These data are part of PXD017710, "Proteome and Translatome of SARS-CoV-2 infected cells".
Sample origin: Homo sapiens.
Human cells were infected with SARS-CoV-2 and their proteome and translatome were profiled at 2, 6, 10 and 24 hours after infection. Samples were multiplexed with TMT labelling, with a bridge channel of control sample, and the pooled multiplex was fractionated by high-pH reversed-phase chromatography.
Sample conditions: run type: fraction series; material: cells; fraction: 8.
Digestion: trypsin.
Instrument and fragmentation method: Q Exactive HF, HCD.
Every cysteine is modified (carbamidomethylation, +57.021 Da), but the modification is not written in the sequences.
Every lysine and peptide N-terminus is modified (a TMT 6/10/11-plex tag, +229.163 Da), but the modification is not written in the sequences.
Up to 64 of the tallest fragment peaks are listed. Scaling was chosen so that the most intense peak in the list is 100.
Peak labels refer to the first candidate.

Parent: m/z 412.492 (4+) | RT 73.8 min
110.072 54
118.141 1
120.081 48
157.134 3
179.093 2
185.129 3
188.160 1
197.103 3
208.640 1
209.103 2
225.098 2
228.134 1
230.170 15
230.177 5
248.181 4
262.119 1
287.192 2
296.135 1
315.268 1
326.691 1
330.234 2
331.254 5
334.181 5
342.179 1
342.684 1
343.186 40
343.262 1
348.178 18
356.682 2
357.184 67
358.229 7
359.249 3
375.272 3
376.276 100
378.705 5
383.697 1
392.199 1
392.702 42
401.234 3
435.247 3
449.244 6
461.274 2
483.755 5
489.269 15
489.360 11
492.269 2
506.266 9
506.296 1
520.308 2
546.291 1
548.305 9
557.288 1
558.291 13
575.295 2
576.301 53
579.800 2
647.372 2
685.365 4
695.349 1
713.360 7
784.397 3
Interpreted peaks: H immonium = 110.072, F immonium = 120.081, int AL-CO = 157.134, int AL = 185.129, int SH-CO = 197.103, int HA = 209.103, int SH = 225.098, int LN = 228.134, whole tag = 230.170, int NF = 262.119, b1 = 287.192, int SHA = 296.135, a2 = 330.234, b5-H2O(2+) = 348.178, b5(2+) = 357.184, b2 = 358.229, y1-NH3 = 359.249, y1 = 376.276, b6-H2O(2+) = 383.697, b6(2+) = 392.702, b7(2+) = 449.244, a3 = 461.274, b3 = 489.269, y2 = 489.360, b8(2+) = 506.266, a4 = 548.305, b4-H2O = 558.291, b4 = 576.301, b9(2+) = 579.800, a5 = 685.365, b5-H2O = 695.349, b5 = 713.360, b6 = 784.397
Proposed peptides:
1) GAMSHALNFIK: very strong, 99%
Modifications: only the fixed ones | Theoretical neutral mass: 1645.9380 Da | Matched intensity: 83% | Bonds covered: 10 of 10 | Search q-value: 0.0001 | Source protein: Villin-1 (VIL1, P09327) | Organism: Homo sapiens | Neutral mass: 1645.939 Da